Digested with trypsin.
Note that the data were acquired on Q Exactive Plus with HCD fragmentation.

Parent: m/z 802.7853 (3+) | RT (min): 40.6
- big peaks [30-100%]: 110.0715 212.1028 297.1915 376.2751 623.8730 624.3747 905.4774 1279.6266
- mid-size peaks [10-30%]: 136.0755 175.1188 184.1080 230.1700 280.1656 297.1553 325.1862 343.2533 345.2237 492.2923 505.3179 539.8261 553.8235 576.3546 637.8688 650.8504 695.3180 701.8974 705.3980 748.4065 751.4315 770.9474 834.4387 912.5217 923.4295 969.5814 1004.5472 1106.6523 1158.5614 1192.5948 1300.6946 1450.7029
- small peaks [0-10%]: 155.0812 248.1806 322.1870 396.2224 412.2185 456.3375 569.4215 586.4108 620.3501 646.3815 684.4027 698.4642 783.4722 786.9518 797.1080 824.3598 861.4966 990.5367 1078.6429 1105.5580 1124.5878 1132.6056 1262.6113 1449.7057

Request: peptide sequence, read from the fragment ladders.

A neutral mass of 2405.334 Da follows from the precursor at m/z 802.7853 with charge 3+.

y-ion series, C-terminus onward, starting at 19.018 (water plus a proton):
y1 376.2751: +357.2573 = K(+229.16)
y2 505.3179: +129.0428 = E
y3 576.3546: +71.0367 = A
y4 705.3980: +129.0434 = E
y5 834.4387: +129.0407 = E
y6 905.4774: +71.0387 = A
y7 1004.5472: +99.0698 = V
y8 1132.6056: +128.0584 = Q
y10 1300.6946: +168.0890 = a gap that may be A + P (this step gives no order)
Step from the final y ion to the whole peptide (MH+): 1105.65 = a gap, left open

Take a proton (1.007) as the start and read the b series from the N-terminus:
b1 343.2533: +342.2460 = L/I with the terminal +229.16
b2 456.3375: +113.0842 = L/I
b3 569.4215: +113.0840 = L/I
b4 698.4642: +129.0427 = E
b? 969.5814: +271.1172 = a gap that may be D + R (this step gives no order)

Given the precursor mass, the b ion at 969.5814 and the y ion at 1300.6946 break bonds that are 137.07 apart: H

That gives [TMT6plex]-LLLE[gap 271.1172]H[gap 168.0890]QVAEEAEK[TMT6plex]; these steps do not settle the rest. Mass does not tell L from I, so L stands for either.

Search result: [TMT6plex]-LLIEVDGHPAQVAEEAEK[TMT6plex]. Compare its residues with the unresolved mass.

- VDG: calculated 271.117, observed 271.1172
- PA: calculated 168.090, observed 168.0890
Its calculated mass is 2405.321 Da, and the precursor gives 2405.334.

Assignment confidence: very strong
Assignments:
mz,ion
110.0715,imm H
230.1700,whole tag
280.1656,y3-NH3²⁺
297.1553,internal PAQ
343.2533,b1
376.2751,y1
396.2224,internal PAQV
456.3375,b2
505.3179,y2
553.8235,b8²⁺
569.4215,b3
576.3546,y3
637.8688,b10²⁺
650.8504,y10²⁺
698.4642,b4
701.8974,b11²⁺
705.3980,y4
751.4315,b12²⁺
786.9518,b13²⁺
797.1080,precursor-NH3³⁺
834.4387,y5
905.4774,y6
969.5814,b7
1004.5472,y7
1132.6056,y8
1300.6946,y10